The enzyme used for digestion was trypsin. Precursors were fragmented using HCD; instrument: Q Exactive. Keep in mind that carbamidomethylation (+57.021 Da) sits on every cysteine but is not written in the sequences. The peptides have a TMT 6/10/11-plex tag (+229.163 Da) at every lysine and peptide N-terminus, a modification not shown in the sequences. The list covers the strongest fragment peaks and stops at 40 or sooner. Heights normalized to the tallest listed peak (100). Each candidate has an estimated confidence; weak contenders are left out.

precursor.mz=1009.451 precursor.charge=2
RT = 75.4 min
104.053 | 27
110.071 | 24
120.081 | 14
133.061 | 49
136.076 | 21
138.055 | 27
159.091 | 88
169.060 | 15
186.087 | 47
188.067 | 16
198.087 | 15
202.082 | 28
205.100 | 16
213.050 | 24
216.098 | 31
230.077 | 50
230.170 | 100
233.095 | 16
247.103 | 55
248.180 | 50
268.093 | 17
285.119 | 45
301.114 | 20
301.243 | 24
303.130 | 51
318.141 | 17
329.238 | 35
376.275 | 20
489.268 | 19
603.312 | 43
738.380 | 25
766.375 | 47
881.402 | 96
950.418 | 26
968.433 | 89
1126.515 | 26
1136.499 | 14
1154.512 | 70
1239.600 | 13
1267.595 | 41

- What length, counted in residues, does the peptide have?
  15 residues.

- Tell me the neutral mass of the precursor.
  Computed: 2016.887 Da. Method: (m/z − 1.00728) × 2.

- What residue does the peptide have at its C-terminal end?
  N, that is, asparagine.

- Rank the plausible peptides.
  VCNYN[Deamidated]SWISNTMANN
Probability: 99%

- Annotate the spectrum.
  imm M 104.05, y1 133.06, imm Y 136.08, imm W 159.09, int. AN 186.09, int. NT-H2O 198.09, int. SN 202.08, int. TM-CO 205.10, int. NT 216.10, y2-NH3 230.08, intact tag 230.17, int. TM 233.10, y2 247.10, int. SNT-H2O 285.12, y3-NH3 301.11, a1 301.24, int. SNT 303.13, y3 318.14, b1 329.24, b2 489.27, b3 603.31, a4 738.38, b4 766.38, b5 881.40, b6-H2O 950.42, b6 968.43, a7 1126.52, b7-H2O 1136.50, b7 1154.51, a8 1239.60, b8 1267.60

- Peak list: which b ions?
  b1, b2, b3, b4, b5, b6, b7 and b8.